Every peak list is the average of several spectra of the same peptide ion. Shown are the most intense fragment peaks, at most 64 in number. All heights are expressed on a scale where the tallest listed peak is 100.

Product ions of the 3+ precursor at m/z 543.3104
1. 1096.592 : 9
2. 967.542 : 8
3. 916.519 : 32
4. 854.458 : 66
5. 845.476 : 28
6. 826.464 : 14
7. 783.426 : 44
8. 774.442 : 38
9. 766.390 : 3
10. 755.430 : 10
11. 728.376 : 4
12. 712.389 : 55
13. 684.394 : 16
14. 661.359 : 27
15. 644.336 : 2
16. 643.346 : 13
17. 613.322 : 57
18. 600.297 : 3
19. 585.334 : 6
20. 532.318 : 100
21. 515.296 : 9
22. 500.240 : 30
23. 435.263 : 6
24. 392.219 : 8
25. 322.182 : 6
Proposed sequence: RVDELVAALEPLFR (0.99)
PTMs: none | Formula: C74H122N20O21 | Monoisotopic mass: 1626.9093 Da | Backbone bonds with an ion: 9 of 13 | Order taken from the database: R1-E4, F13-R14
Matched peaks: y2 322.182, b7++ 392.219, y3 435.263, b4 500.240, y4-NH3 515.296, y4 532.318, a5 585.334, b5 613.322, y5-H2O 643.346, y5-NH3 644.336, y5 661.359, a6 684.394, b6 712.389, a7 755.430, b7-NH3 766.390, y6 774.442, b7 783.426, a8 826.464, y7 845.476, b8 854.458, y8 916.519, b9 967.542, b10 1096.592

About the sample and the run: Organism of origin: Zea mays. Fragment ions were generated by CID.